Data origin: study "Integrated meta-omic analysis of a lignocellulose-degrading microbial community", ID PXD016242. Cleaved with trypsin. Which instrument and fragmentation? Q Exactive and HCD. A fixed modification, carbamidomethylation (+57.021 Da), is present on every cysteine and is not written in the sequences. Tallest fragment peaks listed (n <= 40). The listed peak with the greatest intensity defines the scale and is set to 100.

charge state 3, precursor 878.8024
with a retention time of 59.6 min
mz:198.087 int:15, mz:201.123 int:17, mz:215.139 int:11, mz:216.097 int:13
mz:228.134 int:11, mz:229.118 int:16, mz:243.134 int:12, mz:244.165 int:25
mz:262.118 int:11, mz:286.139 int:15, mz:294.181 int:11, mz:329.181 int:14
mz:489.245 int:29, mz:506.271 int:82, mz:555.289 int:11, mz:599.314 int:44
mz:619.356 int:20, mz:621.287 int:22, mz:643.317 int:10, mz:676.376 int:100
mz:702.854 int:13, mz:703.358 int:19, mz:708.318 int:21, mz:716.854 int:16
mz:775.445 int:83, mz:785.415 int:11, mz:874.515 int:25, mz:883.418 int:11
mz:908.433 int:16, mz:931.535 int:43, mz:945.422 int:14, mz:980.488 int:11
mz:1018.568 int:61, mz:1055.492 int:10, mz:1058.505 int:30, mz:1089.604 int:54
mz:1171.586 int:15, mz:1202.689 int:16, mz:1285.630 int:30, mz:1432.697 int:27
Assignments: y4 = 506.271, y5 +L = 619.356, y6 +G = 676.376, y7 +V = 775.445, y8 +V = 874.515, y9 +G = 931.535, y10 +S = 1018.568, y11 +A = 1089.604, y12 +L = 1202.689, b2 +ID = 229.118, b9 = 945.422, b10 +L = 1058.505, b11 +L = 1171.586, b13 +GG = 1285.630, b13^2 = 643.317, b14 +F = 1432.697, b14^2 = 716.854, y4-NH3 = 489.245, a2 = 201.123, int(ASG-H2O) = 198.087, int(ASG) = 216.097, int(GGL) = 228.134, int(NF) = 262.118, int(LASG) = 329.181
Sequence: IDNFGHFGGLLGGFLASGVVGLPSFR [99%]
Chemical formula: C124H184N32O32 | Monoisotopic mass: 2633.3754 Da | Share of listed intensity explained: 74% | Cleavages seen: 14 of 25 | Source protein: Rhomboid family protein (Cthe_1048, A3DEA1) | Position in protein: 339-364 | Organism: Acetivibrio thermocellus | Precursor neutral mass: 2633.385 Da